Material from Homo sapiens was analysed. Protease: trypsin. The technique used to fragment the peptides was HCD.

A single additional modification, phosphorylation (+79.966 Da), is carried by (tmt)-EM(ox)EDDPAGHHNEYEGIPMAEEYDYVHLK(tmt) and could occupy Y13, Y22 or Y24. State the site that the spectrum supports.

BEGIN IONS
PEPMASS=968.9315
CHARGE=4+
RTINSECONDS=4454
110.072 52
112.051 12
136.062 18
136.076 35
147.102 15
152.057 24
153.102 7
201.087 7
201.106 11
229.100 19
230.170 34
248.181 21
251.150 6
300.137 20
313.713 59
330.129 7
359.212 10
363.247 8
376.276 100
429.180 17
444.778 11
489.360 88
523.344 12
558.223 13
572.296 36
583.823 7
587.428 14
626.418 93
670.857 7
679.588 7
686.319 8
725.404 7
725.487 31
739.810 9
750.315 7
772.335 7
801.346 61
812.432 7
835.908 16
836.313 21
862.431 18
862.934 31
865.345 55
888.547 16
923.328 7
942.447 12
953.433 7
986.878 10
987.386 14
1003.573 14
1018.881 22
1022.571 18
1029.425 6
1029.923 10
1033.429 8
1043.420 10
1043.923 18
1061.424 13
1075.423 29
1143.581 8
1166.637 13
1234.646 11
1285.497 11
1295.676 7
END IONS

(tmt)-EM(ox)EDDPAGHHNEY(ph)EGIPMAEEYDYVHLK(tmt), modified at Y13. Ion evidence (y12 2+ at 862.431, b15 2+ at 1018.881 and b16 2+ at 1075.423) fits Y13, not Y22. y12 2+ at 862.431, b15 2+ at 1018.881 and b16 2+ at 1075.423: consistent with Y13, not with Y24.

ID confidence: 99%
Fragment annotation: 376.28 y1; 626.42 y3; 489.36 y2; 801.35 b5-CH4SO; 313.71 y3 2+; 865.35 b5; 110.07 imm. H; 136.08 imm. Y; 230.17 whole tag; 725.49 y4; 862.93 y12 2+ 13C; 1075.42 b16 2+; 1018.88 b15 2+; 300.14 internal PMA; 229.10 internal PM; 862.43 y12 2+; 429.18 internal PMAE; 888.55 y5; 1003.57 y6; 558.22 internal PMAEE; 1166.64 y7; 201.11 internal PM-CO; 444.78 y5 2+; 359.21 b1; 739.81 b11 2+; 363.25 y4 2+; 686.32 b4-CH4SO; 1033.43 b7; 679.59 b15 3+; 583.82 y7 2+; 201.09 internal AE; 1295.68 y8; 750.32 b4; 330.13 internal AEE; 251.15 internal HL